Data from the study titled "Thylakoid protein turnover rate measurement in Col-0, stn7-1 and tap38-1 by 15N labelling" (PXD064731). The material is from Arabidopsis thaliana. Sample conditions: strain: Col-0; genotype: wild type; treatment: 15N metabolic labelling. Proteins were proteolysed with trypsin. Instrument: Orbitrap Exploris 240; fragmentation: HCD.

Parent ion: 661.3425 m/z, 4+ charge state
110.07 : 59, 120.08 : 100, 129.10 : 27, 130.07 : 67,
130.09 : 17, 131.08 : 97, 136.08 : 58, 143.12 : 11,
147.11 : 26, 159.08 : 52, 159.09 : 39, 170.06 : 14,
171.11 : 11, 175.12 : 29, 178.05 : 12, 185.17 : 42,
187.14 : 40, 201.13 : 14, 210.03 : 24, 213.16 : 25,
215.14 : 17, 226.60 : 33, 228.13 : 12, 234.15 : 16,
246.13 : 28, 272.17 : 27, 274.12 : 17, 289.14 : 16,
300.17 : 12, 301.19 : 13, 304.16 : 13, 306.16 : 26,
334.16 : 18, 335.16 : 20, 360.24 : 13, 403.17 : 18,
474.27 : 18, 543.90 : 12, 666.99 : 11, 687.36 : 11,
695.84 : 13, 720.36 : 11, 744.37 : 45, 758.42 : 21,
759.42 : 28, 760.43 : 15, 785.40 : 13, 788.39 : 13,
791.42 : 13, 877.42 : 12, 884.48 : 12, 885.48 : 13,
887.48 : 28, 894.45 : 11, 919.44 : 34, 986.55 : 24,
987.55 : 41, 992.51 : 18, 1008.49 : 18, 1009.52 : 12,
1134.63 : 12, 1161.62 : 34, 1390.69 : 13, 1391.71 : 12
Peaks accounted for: {"y1 +K": 147.11, "y2 +S": 234.15, "y7": 894.45, "y8 +N": 1008.49, "y12": 1390.69, "y12^2": 695.84, "y13^2 +P": 744.37, "y19^3": 720.36, "b2 +SA": 159.08, "b3 +L": 272.17, "y1-18": 129.10, "y1-17": 130.09, "y5-18^2": 300.17, "y7-17": 877.42, "a2": 131.08, "immonium H": 110.07, "immonium F": 120.08, "immonium Y": 136.08}
Suggested sequence: SALVLTHAQFSPPDGLNYNHFVSK
Assignment confidence: very likely
Competing matches: nothing close
Mods: none
Intensity explained: 39%
Backbone bonds with an ion: 9 of 23
Neutral mass: 2641.341 Da
Order taken from the database: S1-A2, V4-L5, T6-S11, P13-L16, Y18-V22